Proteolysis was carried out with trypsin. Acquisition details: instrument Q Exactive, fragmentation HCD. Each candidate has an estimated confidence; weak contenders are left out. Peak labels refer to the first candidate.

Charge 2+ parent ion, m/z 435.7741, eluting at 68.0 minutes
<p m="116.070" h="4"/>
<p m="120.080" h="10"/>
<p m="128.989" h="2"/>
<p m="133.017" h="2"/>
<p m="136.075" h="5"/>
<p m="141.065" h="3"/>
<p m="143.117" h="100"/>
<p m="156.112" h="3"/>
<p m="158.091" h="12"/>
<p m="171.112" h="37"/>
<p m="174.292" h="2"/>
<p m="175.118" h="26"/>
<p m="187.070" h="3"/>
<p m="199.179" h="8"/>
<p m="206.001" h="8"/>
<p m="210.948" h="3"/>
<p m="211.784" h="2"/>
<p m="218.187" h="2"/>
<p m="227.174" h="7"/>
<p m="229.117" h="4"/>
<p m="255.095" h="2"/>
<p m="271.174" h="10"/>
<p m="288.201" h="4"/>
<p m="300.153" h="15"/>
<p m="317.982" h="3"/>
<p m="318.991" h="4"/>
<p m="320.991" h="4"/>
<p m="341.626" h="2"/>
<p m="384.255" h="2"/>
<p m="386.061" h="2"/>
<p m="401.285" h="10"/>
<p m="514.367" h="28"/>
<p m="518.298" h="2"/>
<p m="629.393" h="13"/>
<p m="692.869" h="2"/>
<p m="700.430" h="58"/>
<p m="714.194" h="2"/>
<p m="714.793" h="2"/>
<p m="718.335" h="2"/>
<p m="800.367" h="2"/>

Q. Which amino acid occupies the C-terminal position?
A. R (arginine).

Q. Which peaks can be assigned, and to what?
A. 143.117 is a2; 158.091 is y1-NH3; 171.112 is b2; 175.118 is y1; 187.070 is int(AD); 199.179 is int(IL-CO); 227.174 is int(IL); 229.117 is int(DI); 271.174 is y2-NH3; 288.201 is y2; 300.153 is int(ADI); 384.255 is y3-NH3; 401.285 is y3; 514.367 is y4; 629.393 is y5; 700.430 is y6

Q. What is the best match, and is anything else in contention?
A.
- AVADILLR, probability 0.99